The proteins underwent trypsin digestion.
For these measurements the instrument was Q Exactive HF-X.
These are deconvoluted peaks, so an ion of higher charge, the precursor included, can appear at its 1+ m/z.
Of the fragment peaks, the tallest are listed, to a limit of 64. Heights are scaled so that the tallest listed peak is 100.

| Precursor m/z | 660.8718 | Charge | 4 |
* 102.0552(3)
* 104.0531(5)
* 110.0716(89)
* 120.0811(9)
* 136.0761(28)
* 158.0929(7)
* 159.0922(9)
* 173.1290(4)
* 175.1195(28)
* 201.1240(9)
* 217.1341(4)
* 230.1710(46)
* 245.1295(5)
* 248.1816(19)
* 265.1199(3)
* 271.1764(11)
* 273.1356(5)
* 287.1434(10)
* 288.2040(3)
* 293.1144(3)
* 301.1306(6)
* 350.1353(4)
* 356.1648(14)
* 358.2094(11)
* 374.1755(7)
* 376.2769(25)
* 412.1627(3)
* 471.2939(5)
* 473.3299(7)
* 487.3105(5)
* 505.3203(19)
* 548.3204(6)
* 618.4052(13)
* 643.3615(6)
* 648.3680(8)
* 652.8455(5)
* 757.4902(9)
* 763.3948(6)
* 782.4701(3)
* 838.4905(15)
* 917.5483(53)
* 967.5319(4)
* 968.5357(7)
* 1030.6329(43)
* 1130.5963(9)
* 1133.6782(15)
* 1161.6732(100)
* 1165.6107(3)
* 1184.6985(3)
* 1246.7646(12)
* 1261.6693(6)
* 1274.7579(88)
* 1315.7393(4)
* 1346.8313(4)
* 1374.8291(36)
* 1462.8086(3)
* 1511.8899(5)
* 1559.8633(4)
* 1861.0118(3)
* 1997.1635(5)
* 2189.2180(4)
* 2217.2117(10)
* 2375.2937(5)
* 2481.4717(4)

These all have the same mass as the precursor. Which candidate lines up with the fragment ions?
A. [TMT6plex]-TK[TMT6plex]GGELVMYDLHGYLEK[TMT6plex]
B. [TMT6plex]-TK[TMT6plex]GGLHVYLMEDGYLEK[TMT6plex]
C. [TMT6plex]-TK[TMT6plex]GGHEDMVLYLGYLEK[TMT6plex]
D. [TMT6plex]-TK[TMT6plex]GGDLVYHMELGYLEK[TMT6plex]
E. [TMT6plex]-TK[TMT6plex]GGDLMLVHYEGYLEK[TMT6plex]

Chosen: E ([TMT6plex]-TK[TMT6plex]GGDLMLVHYEGYLEK[TMT6plex]). Matched b and y ion counts: 5 for A, 4 for B, 4 for C, 6 for D and 10 for E.

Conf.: 99%
Matched peaks:
1161.6732 → b7+
110.0716 → imm. H
1274.7579 → b8+
917.5483 → b5+
230.1710 → tag ion
1030.6329 → b6+
136.0761 → imm. Y
376.2769 → y1+
505.3203 → y2+
838.4905 → y5+
1133.6782 → a7+
618.4052 → y3+
1246.7646 → a8+
1130.5963 → y7+
301.1306 → int. HY
273.1356 → int. HY-CO
104.0531 → imm. M
487.3105 → y2-H2O+
967.5319 → y6+
350.1353 → int. YEG
265.1199 → int. YE-CO
102.0552 → imm. E
293.1144 → int. YE